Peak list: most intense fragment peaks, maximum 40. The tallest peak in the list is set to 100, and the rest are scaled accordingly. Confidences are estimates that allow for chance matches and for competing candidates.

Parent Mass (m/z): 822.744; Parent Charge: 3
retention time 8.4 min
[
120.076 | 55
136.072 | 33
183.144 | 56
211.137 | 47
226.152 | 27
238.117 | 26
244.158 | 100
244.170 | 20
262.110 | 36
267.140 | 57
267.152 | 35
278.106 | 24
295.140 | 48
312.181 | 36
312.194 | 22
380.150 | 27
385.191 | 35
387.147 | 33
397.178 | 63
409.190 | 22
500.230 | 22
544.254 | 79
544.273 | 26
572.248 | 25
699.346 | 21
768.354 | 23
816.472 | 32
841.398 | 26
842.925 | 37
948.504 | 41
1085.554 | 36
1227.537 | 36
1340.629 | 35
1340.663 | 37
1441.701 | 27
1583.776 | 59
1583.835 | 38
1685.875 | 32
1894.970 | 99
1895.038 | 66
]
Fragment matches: {"244.170": "y2", "816.472": "y8", "1583.776": "y15", "842.925": "y16^2", "1894.970": "y18", "295.140": "b2", "409.190": "b4", "572.248": "b5", "267.152": "a2", "544.254": "a5", "312.194": "int PIT"}
Candidate peptides:
1) FFGGYPITPSSDIMHAMSVALPK, probability 90%
Calculated mass: 2465.2123 Da; Intensity explained: 30%; Bonds covered: 7 of 22; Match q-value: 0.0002; Order taken from the database: P6-I7, P9-H15, A16-L21, P22-K23

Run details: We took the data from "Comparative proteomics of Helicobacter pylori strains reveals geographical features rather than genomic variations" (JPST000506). Recorded for this sample: organism: Helicobacter pylori. Digestion was done with trypsin.